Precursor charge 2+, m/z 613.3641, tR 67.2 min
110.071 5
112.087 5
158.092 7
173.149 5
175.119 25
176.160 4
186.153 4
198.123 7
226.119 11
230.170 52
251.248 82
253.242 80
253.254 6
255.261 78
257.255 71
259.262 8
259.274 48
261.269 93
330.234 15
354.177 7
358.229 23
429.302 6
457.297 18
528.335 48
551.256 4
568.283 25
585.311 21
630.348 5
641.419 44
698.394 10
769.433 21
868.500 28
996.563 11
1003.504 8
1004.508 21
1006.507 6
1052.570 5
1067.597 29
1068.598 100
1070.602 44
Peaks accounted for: 112.087 is Imm-R-17, 158.092 is y1-17, 175.119 is y1, 230.170 is cleaved tag, 330.234 is a1, 354.177 is internal-PQQ, 358.229 is b1, 429.302 is a2, 457.297 is b2, 528.335 is b3, 568.283 is y5-17, 585.311 is y5, 641.419 is b4, 698.394 is y6, 769.433 is y7, 868.500 is y8
Call: (+229.16)-QVALPQQGR (99%)
Monoisotopic mass: 1224.7142 Da
Error: -0.4 ppm
Backbone bonds with an ion: 5 of 8
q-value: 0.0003
Precursor neutral mass: 1224.714 Da

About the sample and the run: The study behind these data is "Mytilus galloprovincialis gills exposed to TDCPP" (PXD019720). The biological source of the sample is Mytilus galloprovincialis. Experimental condition: run type: fraction series; material: gills; mixed conditions: control, solvent control (acetone) and TDCPP 10 µg/L at 7 and 28 days; extract: high pH reversed-phase peptide fraction; fraction: fraction 5. Peptides were produced with trypsin as the protease. Instrument = LTQ Orbitrap Elite.